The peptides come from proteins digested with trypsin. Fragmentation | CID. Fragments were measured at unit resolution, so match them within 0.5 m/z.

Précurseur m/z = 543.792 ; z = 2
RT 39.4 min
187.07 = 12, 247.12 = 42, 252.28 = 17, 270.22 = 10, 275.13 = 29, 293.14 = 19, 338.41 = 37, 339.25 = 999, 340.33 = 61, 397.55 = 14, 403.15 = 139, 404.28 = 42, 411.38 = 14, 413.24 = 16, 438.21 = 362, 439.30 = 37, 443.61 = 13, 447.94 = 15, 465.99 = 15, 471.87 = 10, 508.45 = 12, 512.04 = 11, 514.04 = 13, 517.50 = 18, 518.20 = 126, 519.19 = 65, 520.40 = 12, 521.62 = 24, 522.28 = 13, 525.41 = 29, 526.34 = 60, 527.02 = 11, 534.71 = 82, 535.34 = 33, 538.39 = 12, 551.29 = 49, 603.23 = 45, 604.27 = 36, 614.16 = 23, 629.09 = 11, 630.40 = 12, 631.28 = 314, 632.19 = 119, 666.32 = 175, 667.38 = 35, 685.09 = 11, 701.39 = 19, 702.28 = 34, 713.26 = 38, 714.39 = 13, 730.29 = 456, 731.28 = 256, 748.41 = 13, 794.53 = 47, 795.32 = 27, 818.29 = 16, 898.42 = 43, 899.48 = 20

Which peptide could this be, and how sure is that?
EYQDLVSVK[+6.0201] (prob. 0.99)

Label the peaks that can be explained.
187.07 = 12 ?, 247.12 = 42 ?, 252.28 = 17 ?, 270.22 = 10 ?, 275.13 = 29 b2-H2O+, 293.14 = 19 ?, 338.41 = 37 ?, 339.25 = 999 y3+, 340.33 = 61 ?, 397.55 = 14 ?, 403.15 = 139 b3-H2O+, 404.28 = 42 b3-H2O+ 13C, 411.38 = 14 ?, 413.24 = 16 ?, 438.21 = 362 y4+, 439.30 = 37 y4+ 13C, 443.61 = 13 ?, 447.94 = 15 ?, 465.99 = 15 ?, 471.87 = 10 ?, 508.45 = 12 ?, 512.04 = 11 ?, 514.04 = 13 ?, 517.50 = 18 ?, 518.20 = 126 b4-H2O+, 519.19 = 65 ?, 520.40 = 12 ?, 521.62 = 24 ?, 522.28 = 13 ?, 525.41 = 29 ?, 526.34 = 60 ?, 527.02 = 11 ?, 534.71 = 82 precursor-H2O++, 535.34 = 33 ?, 538.39 = 12 ?, 551.29 = 49 y5+, 603.23 = 45 ?, 604.27 = 36 ?, 614.16 = 23 ?, 629.09 = 11 ?, 630.40 = 12 ?, 631.28 = 314 b5-H2O+, 632.19 = 119 ?, 666.32 = 175 y6+, 667.38 = 35 y6+ 13C, 685.09 = 11 ?, 701.39 = 19 ?, 702.28 = 34 ?, 713.26 = 38 ?, 714.39 = 13 ?, 730.29 = 456 b6-H2O+, 731.28 = 256 ?, 748.41 = 13 ?, 794.53 = 47 y7+, 795.32 = 27 ?, 818.29 = 16 ?, 898.42 = 43 ?, 899.48 = 20 ?

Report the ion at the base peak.
The m/z 339.25 peak is y3+, meaning the last 3 residues (SVK), charge 1+.

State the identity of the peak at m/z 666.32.
The ion y6+ gives the peak at m/z 666.32; it corresponds to the last 6 residues (DLVSVK), charge 1+.

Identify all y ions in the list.
y3, y4, y5, y6 and y7.